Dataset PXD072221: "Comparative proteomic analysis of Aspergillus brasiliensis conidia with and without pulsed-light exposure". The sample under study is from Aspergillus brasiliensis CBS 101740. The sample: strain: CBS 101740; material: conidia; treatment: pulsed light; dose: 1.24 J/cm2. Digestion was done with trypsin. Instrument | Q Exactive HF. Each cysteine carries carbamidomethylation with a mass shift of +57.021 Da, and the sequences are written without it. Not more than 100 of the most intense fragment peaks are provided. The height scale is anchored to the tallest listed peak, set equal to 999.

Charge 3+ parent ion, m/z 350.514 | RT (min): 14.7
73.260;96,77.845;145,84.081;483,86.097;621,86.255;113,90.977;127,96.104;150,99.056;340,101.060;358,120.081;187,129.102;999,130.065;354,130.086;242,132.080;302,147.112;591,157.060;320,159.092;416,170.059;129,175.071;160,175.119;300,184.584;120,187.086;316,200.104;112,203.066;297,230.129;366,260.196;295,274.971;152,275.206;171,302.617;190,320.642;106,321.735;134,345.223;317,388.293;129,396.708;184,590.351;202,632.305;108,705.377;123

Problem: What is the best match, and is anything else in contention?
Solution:
* AWSDSDLKK (high, 99%)

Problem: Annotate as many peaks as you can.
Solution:
84.081: K-NH3 immonium
86.097: L/I immonium
129.102: y1-H2O
130.086: y1-NH3
147.112: y1
159.092: W immonium
230.129: a2
275.206: y2
388.293: y3
396.708: y7^2
590.351: y5
705.377: y6

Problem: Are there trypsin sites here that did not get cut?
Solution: Total missed: 1 (after K8).

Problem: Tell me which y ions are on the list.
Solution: y1, y2, y3, y5, y6 and y7.

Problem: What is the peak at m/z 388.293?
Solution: m/z 388.293 is labelled y3, which refers to the last 3 residues (LKK), charge 1+.

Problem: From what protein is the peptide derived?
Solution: Stress response protein ish1 (ASPBRDRAFT_125142, A0A1L9UJN0), residues 216 to 224.